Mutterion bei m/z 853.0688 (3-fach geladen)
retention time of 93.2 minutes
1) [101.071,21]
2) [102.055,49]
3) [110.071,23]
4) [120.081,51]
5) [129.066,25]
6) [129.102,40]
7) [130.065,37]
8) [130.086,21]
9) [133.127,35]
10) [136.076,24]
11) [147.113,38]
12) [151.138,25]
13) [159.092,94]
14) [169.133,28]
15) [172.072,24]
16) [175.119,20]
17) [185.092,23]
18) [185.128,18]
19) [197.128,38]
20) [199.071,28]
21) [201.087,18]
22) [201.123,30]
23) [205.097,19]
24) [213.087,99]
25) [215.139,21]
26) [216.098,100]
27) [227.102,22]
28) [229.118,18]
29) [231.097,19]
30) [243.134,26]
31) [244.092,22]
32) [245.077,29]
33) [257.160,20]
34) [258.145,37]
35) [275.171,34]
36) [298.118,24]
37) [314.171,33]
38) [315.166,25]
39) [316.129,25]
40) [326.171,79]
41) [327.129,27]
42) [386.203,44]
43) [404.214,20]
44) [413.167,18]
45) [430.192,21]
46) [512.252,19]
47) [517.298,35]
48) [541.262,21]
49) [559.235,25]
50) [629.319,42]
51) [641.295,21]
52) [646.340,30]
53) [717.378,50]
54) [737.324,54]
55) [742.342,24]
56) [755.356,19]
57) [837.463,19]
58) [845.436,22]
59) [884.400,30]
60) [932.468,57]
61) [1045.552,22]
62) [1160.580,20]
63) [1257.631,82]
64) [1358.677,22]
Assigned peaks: imm(Q) = 101.071; imm(E) = 102.055; y1-18 = 129.102; y1-17 = 130.086; y1 = 147.113; imm(W) = 159.092; int. PV-28 = 169.133; int. PD-28 = 185.092; int. PV = 197.128; b2-17 = 199.071; int. AE = 201.087; int. LS = 201.123; int. PD = 213.087; int. EI-28 = 215.139; b2 = 216.098; int. EP = 227.102; int. VE = 229.118; int. ET = 231.097; int. EI = 243.134; int. DE = 245.077; y2-18 = 257.160; y2-17 = 258.145; y2 = 275.171; int. EW-18 = 298.118; int. AEI = 314.171; b3 = 315.166; int. EW = 316.129; int. EPV = 326.171; y3-18 = 386.203; y3 = 404.214; b4-17 = 413.167; b4 = 430.192; int. PVEW = 512.252; y4 = 517.298; int. PDLSQ = 541.262; b5 = 559.235; y11^2 = 629.319; int. PVEWE = 641.295; y5 = 646.340; y6 = 717.378; int. PVEWET = 742.342; b7 = 755.356; y7 = 845.436; b8 = 884.400; y8 = 932.468; y9 = 1045.552; y10 = 1160.580; y11 = 1257.631; y12 = 1358.677
Sequence: TNVDEPVEWETPDLSQAEIEQK
Certainty: 0.99
Other possibilities: none close
Elemental formula: C110H169N27O43; Calculated monoisotopic mass: 2556.1868 Da; Cleavages seen: 18 of 21; Species: Homo sapiens; Observed mass: 2556.185 Da

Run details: The sample material stems from Homo sapiens. How were the ions fragmented? By HCD.